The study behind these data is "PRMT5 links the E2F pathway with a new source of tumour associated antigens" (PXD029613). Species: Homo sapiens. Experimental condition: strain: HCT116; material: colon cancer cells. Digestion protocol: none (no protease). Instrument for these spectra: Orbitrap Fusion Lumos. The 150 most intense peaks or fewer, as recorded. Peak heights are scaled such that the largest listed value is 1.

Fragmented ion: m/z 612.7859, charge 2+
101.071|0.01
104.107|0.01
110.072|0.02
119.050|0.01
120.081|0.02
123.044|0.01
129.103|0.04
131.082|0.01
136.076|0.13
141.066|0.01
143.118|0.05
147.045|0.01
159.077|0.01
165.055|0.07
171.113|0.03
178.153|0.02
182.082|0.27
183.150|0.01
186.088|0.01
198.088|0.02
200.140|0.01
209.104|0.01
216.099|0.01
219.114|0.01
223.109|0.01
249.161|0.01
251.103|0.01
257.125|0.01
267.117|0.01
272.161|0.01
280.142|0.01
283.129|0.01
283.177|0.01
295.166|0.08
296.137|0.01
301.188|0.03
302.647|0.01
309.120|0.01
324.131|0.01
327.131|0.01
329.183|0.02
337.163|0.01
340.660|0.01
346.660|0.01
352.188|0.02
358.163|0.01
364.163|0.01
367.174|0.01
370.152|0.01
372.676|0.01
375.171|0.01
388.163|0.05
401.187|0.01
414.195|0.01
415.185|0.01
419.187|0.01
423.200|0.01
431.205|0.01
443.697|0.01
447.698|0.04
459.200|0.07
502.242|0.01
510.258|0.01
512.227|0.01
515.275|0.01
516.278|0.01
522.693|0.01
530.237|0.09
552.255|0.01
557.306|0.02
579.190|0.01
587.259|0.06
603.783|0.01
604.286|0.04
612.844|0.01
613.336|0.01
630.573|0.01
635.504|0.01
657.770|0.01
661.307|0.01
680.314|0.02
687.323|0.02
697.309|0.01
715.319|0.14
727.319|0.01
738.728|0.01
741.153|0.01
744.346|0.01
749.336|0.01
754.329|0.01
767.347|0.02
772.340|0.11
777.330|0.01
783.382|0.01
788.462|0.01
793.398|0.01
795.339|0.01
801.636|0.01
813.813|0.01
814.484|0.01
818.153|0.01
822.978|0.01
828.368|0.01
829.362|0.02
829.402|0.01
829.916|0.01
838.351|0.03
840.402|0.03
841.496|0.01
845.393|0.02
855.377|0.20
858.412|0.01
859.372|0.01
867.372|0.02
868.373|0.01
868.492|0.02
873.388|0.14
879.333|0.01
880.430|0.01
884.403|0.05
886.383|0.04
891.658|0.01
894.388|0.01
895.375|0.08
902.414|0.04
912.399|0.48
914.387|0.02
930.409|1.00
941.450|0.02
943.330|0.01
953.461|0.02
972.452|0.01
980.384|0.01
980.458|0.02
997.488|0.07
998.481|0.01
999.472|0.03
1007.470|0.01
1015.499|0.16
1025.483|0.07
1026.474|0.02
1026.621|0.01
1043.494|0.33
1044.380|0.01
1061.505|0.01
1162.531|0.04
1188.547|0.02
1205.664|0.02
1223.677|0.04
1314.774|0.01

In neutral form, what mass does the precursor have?
1223.557 Da, obtained as 2 × (m/z − 1.00728).

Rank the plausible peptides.
YSHAAGQGTGLY, 0.99

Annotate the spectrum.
[(182.082, "y1 +Y"), (295.166, "y2 +L"), (352.188, "y3 +G"), (510.258, "y5 +GT"), (1061.505, "y11"), (251.103, "b2 +YS"), (388.163, "b3 +H"), (459.200, "b4 +A"), (530.237, "b5 +A"), (587.259, "b6 +G"), (715.319, "b7 +Q"), (358.163, "b7++"), (772.340, "b8 +G"), (873.388, "b9 +T"), (930.409, "b10 +G"), (1043.494, "b11 +L"), (370.152, "b3-H2O"), (512.227, "b5-H2O"), (697.309, "b7-H2O"), (754.329, "b8-H2O"), (855.377, "b9-H2O"), (912.399, "b10-H2O"), (1025.483, "b11-H2O"), (223.109, "a2"), (431.205, "a4"), (502.242, "a5"), (687.323, "a7"), (744.346, "a8"), (845.393, "a9"), (902.414, "a10"), (1015.499, "a11"), (603.783, "precursor-H2O++"), (131.082, "int GT-CO"), (141.066, "int GT-H2O"), (143.118, "int GL-CO"), (159.077, "int GT"), (171.113, "int GL"), (186.088, "int GQ"), (198.088, "int GTG-H2O"), (209.104, "int HA"), (216.099, "int GTG"), (257.125, "int AGQ"), (272.161, "int TGL"), (280.142, "int HAA"), (296.137, "int SHA"), (329.183, "int GTGL"), (337.163, "int HAAG"), (367.174, "int SHAA"), (101.071, "immonium Q"), (110.072, "immonium H"), (136.076, "immonium Y")]

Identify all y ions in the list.
y1, y2, y3, y5 and y11.